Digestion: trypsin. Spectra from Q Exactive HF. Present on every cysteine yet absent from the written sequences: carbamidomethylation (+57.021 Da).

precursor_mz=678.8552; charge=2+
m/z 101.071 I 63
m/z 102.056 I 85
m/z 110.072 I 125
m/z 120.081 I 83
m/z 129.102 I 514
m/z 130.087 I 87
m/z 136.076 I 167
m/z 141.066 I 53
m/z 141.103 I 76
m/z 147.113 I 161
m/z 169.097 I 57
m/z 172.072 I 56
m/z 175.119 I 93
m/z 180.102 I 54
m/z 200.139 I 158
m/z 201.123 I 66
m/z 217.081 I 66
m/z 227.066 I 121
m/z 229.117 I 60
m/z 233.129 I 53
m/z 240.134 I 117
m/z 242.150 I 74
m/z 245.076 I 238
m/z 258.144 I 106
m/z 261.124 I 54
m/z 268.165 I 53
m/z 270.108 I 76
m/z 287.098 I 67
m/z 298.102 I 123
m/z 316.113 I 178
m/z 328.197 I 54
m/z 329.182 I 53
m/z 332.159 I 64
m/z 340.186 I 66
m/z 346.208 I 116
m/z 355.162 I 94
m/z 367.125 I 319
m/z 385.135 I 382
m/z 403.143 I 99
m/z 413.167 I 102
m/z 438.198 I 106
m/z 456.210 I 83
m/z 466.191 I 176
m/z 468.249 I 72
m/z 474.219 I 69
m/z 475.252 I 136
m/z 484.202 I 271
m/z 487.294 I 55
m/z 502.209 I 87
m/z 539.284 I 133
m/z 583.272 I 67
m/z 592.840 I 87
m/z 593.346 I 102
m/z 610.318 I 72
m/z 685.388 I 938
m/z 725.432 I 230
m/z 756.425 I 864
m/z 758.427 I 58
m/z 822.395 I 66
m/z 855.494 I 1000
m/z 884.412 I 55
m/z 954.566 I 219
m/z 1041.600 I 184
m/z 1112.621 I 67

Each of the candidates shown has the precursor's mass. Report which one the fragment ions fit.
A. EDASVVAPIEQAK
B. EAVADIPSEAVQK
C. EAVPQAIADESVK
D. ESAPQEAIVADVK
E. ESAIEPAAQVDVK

EDASVVAPIEQAK, labeled A.

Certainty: 99%
Fragment assignments:
101.071 immonium Q
102.056 a1
129.102 y1-H2O
130.087 y1-NH3
141.103 int AP-CO
147.113 y1
169.097 int AP
200.139 y2-H2O
201.123 y2-NH3
217.081 a2
227.066 b2-H2O
240.134 int ASV-H2O
245.076 b2
258.144 int ASV
268.165 int VAP
298.102 b3-H2O
316.113 b3
328.197 y3-H2O
329.182 y3-NH3
340.186 int PIE
346.208 y3
385.135 b4-H2O
403.143 b4
474.219 a5
475.252 y4
484.202 b5-H2O
502.209 b5
539.284 int PIEQA
583.272 b6-H2O
685.388 y6
756.425 y7
855.494 y8
954.566 y9
1041.600 y10
1112.621 y11